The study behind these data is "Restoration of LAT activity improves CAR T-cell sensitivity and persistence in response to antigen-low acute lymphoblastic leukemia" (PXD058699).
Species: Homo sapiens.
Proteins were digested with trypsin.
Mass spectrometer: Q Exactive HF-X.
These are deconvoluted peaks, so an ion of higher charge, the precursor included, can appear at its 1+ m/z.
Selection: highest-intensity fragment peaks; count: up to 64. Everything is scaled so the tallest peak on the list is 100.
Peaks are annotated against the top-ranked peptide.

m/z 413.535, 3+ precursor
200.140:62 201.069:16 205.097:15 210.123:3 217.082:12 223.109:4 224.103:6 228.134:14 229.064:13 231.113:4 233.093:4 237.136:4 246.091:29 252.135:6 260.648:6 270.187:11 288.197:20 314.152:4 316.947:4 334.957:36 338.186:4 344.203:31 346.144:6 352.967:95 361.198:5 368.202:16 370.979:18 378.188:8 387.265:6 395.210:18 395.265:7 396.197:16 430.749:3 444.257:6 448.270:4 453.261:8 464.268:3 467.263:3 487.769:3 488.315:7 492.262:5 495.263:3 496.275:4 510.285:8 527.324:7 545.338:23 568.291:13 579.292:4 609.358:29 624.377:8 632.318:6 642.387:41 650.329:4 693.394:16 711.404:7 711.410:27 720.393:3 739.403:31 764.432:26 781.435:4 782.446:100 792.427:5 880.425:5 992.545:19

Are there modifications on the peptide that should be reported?
Yes. Modification entry: phosphorylation on S5 and a SILAC label on K11.

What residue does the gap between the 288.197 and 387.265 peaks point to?
Observed 99.068, residue mass 99.068, matched to valine (V).

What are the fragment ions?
{"y2": 288.20, "y3": 387.27, "y4": 488.32, "y5": 545.34, "y6": 642.39, "y8": 880.43, "b2": 246.09, "y2-H2O": 270.19, "y5-H2O": 527.32, "y6-H2O": 624.38, "y7-H3PO4": 711.41, "y8-H3PO4": 782.45, "y9-H3PO4^2+": 448.27, "b2-NH3": 229.06}

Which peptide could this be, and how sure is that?
MNIAS[Phospho]PGTVHK[Label:2H(4)]
Reliability: 0.99
Next best: nothing close

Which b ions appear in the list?
b2.